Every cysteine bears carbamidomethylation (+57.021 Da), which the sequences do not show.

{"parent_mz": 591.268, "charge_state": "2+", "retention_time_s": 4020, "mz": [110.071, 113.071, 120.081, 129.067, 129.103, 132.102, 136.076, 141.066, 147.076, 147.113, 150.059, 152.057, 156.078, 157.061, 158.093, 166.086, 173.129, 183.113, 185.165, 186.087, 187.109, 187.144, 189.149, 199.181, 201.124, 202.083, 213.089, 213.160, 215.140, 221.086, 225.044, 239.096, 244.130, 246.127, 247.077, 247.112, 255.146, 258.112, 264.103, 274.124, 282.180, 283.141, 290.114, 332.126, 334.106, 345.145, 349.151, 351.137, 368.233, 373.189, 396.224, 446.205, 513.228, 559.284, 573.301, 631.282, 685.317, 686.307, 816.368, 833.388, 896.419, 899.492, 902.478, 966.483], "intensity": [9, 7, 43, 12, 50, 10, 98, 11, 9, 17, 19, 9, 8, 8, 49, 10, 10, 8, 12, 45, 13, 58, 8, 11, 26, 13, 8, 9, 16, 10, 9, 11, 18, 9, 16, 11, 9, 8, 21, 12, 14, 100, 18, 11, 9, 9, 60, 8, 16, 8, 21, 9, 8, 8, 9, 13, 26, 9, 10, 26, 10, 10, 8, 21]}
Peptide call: NAYPGQISSNM
Probability: 0.99
PTMs: none | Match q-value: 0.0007 | Neutral mass: 1180.521 Da
Fragment annotation: 136.076 is imm(Y); 150.059 is y1; 158.093 is a2; 186.087 is b2; 247.077 is y2-17; 264.103 is y2; 283.141 is int. PGQ; 332.126 is b3-17; 334.106 is y3-17; 349.151 is b3; 351.137 is y3; 396.224 is int. PGQI; 446.205 is b4; 631.282 is b6; 816.368 is y8-17; 833.388 is y8

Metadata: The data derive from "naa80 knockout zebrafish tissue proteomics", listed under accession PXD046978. Species sampled: Danio rerio. Recorded for this sample: material: gut; genotype: wild type. Proteins were subjected to digestion with trypsin. Mass spectrometer: Orbitrap Exploris 480. Fragmentation method: HCD.